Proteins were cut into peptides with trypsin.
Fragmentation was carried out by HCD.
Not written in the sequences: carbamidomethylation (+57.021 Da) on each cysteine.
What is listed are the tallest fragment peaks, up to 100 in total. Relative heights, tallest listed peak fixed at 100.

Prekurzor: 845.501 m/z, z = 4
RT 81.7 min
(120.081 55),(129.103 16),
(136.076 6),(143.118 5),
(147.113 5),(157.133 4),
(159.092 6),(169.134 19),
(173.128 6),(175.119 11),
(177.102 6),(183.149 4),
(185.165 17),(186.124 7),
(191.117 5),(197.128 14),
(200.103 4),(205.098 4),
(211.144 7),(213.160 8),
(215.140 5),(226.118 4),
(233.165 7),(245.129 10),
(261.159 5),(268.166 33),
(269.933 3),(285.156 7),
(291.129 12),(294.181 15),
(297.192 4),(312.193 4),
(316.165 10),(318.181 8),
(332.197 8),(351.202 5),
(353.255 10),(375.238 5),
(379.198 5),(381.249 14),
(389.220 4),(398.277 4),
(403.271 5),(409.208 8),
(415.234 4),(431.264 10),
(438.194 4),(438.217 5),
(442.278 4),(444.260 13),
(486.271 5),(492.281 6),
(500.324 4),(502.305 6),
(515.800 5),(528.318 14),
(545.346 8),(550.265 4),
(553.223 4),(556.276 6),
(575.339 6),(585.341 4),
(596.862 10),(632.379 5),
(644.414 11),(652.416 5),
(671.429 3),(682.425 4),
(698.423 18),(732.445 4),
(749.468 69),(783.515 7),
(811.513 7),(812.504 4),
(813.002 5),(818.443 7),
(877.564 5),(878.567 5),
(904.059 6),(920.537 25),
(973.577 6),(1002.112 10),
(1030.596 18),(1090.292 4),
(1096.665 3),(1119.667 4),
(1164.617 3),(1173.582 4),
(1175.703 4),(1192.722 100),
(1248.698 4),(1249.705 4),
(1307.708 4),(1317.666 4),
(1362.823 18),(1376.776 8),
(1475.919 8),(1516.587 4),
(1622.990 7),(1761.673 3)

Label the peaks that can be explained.
120.081 -> immonium F, 169.134 -> int. PV-CO, 175.119 -> y_1, 177.102 -> int. GF-CO, 183.149 -> int. IP-CO, 185.165 -> a_2, 186.124 -> int. GK, 197.128 -> int. PV, 200.103 -> int. AQ, 205.098 -> int. GF, 211.144 -> int. IP, 213.160 -> b_2, 226.118 -> int. QP, 233.165 -> int. IF-CO, 245.129 -> int. PF, 261.159 -> int. IF, 268.166 -> int. PVA, 297.192 -> int. AKP, 316.165 -> int. PFA, 318.181 -> int. FLG, 332.197 -> int. AIF, 375.238 -> y_7^2, 381.249 -> b_4-NH3, 398.277 -> b_4, 415.234 -> int. GIPF, 431.264 -> int. VAIF, 442.278 -> y_4, 444.260 -> int. PFAK, 515.800 -> b_10^2, 528.318 -> b_5-NH3, 545.346 -> b_5, 596.862 -> y_11^2, 644.414 -> b_6, 652.416 -> y_6, 732.445 -> y_7-NH3, 749.468 -> y_7, 877.564 -> y_8, 878.567 -> y_8 M+1, 904.059 -> y_17^2, 973.577 -> b_9, 1002.112 -> y_19^2, 1030.596 -> b_10, 1175.703 -> y_11-NH3, 1192.722 -> y_11, 1248.698 -> b_12, 1249.705 -> b_12 M+1, 1362.823 -> y_13, 1475.919 -> y_14, 1622.990 -> y_15

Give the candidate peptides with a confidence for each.
  VLGKFVSLEGFAQPVAIFLGIPFAKPPLGPLR (very strong, 99%)

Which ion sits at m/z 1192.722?
The annotation at m/z 1192.722 is y_11, which stands for the last 11 residues (PFAKPPLGPLR), charge 1+.